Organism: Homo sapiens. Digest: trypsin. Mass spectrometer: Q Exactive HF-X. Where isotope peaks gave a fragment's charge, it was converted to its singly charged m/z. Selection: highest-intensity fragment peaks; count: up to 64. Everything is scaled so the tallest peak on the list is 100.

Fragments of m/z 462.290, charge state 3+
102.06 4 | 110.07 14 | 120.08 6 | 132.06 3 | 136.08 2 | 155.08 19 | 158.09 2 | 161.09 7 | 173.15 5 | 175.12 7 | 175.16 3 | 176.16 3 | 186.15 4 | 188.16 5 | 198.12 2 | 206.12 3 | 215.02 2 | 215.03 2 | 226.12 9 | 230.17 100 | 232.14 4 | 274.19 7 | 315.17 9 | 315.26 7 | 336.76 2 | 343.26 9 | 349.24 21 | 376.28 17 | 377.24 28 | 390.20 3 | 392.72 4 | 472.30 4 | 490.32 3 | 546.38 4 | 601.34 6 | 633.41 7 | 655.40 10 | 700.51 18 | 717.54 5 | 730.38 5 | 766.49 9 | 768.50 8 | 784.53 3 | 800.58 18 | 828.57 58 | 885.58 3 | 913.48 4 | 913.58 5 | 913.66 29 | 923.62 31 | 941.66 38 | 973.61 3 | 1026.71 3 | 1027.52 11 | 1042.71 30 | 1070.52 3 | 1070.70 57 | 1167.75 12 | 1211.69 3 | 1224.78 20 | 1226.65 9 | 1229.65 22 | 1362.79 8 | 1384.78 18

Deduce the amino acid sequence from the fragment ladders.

The neutral mass calculated from the precursor m/z 462.290 and charge 3+ is 1383.848 Da.

Reading from the N-terminal end, the b series starts at a proton (1.007):
b1 343.26: +342.25 = L/I with the terminal +229.16
b2 700.51: +357.25 = K(+229.16)
b3 828.57: +128.06 = Q
b4 941.66: +113.09 = L/I
b5 1070.70: +129.04 = E
b6 1167.75: +97.05 = P
b7 1224.78: +57.03 = G
Between the last b ion and the whole peptide (MH+ - H2O): 142.06 = maybe A + A

The steps fix [TMT6plex]-LK[TMT6plex]QLEPG(142.06 Da), where a mass stands for residues that they leave open. L stands for leucine or isoleucine, which have the same mass.

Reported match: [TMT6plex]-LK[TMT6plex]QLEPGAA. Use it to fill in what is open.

AA weighs 142.074, for the gap of 142.06.
Calculated mass 1383.849 Da; observed 1383.848 Da.

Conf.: firm, 99%
Marked peaks:
161.09,y2
315.17,y4
343.26,b1
700.51,b2
828.57,b3
941.66,b4
1070.70,b5
1167.75,b6
1224.78,b7
315.26,a1
800.58,a3
913.66,a4
1042.71,a5
226.12,internal PGA
102.06,imm(E)
230.17,intact tag